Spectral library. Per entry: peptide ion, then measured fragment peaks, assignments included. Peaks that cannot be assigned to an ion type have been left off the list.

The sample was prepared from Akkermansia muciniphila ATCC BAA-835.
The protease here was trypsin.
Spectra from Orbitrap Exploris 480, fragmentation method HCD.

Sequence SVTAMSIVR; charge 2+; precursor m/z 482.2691
Mz 104.0530 Int 5 [imm M]
Mz 145.0970 Int 8 [internal-TA-CO]
Mz 158.0928 Int 2 [y1-NH3]
Mz 159.1128 Int 76 [a2]
Mz 173.0931 Int 7 [internal-TA]
Mz 175.1191 Int 14 [y1]
Mz 187.1077 Int 23 [b2]
Mz 257.1609 Int 2 [y2-NH3]
Mz 270.1451 Int 13 [b3-H2O]
Mz 274.1878 Int 2 [y2]
Mz 288.1556 Int 12 [b3]
Mz 303.1744 Int 1 [y5(2+)]
Mz 341.1826 Int 6 [b4-H2O]
Mz 359.1960 Int 2 [b4]
Mz 387.2724 Int 4 [y3]
Mz 429.7466 Int 2 [y8-H2O(2+)]
Mz 473.2629 Int 6 [p-H2O(2+)]
Mz 473.7524 Int 1 [p-NH3(2+)]
Mz 474.3039 Int 23 [y4]
Mz 605.3441 Int 40 [y5]
Mz 759.4221 Int 2 [y7-H2O]
Mz 777.4292 Int 100 [y7]
Chance of being right: 0.99

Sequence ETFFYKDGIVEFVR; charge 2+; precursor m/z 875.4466
Mz 102.0554 Int 6 [a1]
Mz 120.0808 Int 61 [imm F]
Mz 136.0756 Int 21 [imm Y]
Mz 175.1190 Int 23 [y1]
Mz 213.0870 Int 19 [b2-H2O]
Mz 231.0983 Int 12 [b2]
Mz 267.1499 Int 9 [internal-FF-CO]
Mz 292.1656 Int 11 [internal-YK]
Mz 295.1431 Int 6 [internal-FF]
Mz 360.1553 Int 45 [b3-H2O]
Mz 378.1662 Int 35 [b3]
Mz 396.1924 Int 5 [internal-TFF]
Mz 421.2566 Int 13 [y3]
Mz 497.2412 Int 12 [a4]
Mz 507.2233 Int 9 [b4-H2O]
Mz 525.2332 Int 15 [b4]
Mz 531.8010 Int 14 [y9(2+)]
Mz 550.3010 Int 14 [y4]
Mz 613.3325 Int 17 [y10(2+)]
Mz 649.3672 Int 22 [y5]
Mz 686.8666 Int 23 [y11(2+)]
Mz 760.4012 Int 31 [y12(2+)]
Mz 810.9268 Int 12 [y13(2+)]
Mz 819.4724 Int 61 [y7]
Mz 866.4436 Int 57 [p-H2O(2+)]
Mz 913.4101 Int 6 [b7-H2O]
Mz 931.4167 Int 9 [b7]
Mz 934.5005 Int 100 [y8]
Mz 1062.5953 Int 91 [y9]
Mz 1225.6570 Int 79 [y10]
Mz 1372.7213 Int 27 [y11]
Chance of being right: 0.99